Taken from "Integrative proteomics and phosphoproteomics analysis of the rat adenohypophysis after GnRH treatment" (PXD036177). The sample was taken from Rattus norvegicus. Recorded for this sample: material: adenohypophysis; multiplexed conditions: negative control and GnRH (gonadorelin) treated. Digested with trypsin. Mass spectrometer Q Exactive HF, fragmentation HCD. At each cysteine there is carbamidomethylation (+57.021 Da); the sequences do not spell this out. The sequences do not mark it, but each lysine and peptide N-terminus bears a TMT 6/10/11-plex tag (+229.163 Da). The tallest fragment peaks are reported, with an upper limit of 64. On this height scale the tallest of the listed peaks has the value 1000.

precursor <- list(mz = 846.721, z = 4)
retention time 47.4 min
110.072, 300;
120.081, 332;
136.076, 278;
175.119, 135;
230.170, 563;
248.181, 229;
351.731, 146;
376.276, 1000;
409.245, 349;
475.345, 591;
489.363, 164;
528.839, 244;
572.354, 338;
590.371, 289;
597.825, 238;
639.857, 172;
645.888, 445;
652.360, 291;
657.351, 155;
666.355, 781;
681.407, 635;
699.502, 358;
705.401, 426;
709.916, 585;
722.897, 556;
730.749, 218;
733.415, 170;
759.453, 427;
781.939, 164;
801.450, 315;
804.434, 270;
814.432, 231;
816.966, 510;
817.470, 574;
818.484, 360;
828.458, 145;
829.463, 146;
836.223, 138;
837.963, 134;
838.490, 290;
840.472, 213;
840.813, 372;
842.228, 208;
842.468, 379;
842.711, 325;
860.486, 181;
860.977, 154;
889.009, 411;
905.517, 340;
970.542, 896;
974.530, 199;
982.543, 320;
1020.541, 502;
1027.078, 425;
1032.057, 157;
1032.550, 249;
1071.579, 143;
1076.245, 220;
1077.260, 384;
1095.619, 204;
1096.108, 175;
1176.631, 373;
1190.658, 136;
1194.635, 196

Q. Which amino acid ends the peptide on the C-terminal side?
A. Residue: lysine (K).

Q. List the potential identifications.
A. KDDEFTHLYTLIVRPDNTYEVK
Reliability: 99%
Alternatives: nothing close

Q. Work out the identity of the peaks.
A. 110.072 = imm. H, 120.081 = imm. F, 136.076 = imm. Y, 230.170 = cleaved tag, 351.731 = b(2)++, 376.276 = y(1)+, 409.245 = b(3)++, 475.345 = y(2)+, 597.825 = b(6)++, 657.351 = b(7)-H2O++, 666.355 = b(7)++, 722.897 = b(8)++, 730.749 = b(14)+++, 781.939 = y(11)++, 801.450 = b(16)+++, 804.434 = b(9)++, 838.490 = y(12)++, 842.468 = precursor-NH3++++, 889.009 = y(13)++, 970.542 = y(14)++, 982.543 = y(6)+, 1027.078 = y(15)++, 1095.619 = b(14)++, 1176.631 = b(6)-H2O+, 1194.635 = b(6)+